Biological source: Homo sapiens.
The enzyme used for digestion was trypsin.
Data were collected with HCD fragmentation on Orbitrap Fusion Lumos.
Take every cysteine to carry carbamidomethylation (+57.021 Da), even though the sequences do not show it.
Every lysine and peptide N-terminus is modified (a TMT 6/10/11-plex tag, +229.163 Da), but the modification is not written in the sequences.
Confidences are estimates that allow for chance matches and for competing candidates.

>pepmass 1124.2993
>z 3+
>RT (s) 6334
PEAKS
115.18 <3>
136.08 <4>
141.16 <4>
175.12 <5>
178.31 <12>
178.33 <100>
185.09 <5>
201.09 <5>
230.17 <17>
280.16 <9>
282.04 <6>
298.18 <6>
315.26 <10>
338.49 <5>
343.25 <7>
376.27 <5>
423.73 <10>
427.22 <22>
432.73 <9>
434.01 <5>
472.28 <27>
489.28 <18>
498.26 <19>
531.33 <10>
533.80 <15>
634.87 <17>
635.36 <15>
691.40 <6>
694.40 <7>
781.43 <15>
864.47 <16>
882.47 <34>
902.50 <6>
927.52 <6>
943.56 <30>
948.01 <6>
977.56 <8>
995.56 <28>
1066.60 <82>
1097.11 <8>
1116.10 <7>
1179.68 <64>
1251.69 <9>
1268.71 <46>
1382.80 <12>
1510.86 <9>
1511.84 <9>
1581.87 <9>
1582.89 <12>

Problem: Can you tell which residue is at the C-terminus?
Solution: Arginine, symbol R.

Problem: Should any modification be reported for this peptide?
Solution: Nope.

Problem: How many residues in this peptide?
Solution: It contains 26 residues.

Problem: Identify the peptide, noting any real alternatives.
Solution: ISTYSTIAIPSIEAIAELPLDYKFTR
Estimated confidence: secure, 99%

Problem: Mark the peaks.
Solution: immonium Y = 136.08, y1 = 175.12, PS internal = 185.09, EA internal = 201.09, tag ion = 230.17, IPS-H2O internal = 280.16, IPS internal = 298.18, a1 = 315.26, b1 = 343.25, PSIE internal = 427.22, y5²⁺ = 472.28, b3 = 531.33, y8²⁺ = 634.87, y9²⁺ = 691.40, b4 = 694.40, b5 = 781.43, b6-H2O = 864.47, b6 = 882.47, y5 = 943.56, y14²⁺ = 948.01, b7-H2O = 977.56, b7 = 995.56, b8 = 1066.60, b9 = 1179.68, y8-NH3 = 1251.69, y8 = 1268.71, y10 = 1510.86, y11 = 1581.87

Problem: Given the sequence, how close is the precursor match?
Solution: That is an error of -2.4 ppm, since the calculated m/z is 1124.3020.

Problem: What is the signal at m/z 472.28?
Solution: The peak at m/z 472.28 belongs to y5²⁺, i.e. the last 5 residues (YKFTR), charge 2+.

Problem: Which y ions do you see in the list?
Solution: y1, y5, y8, y9, y10, y11 and y14.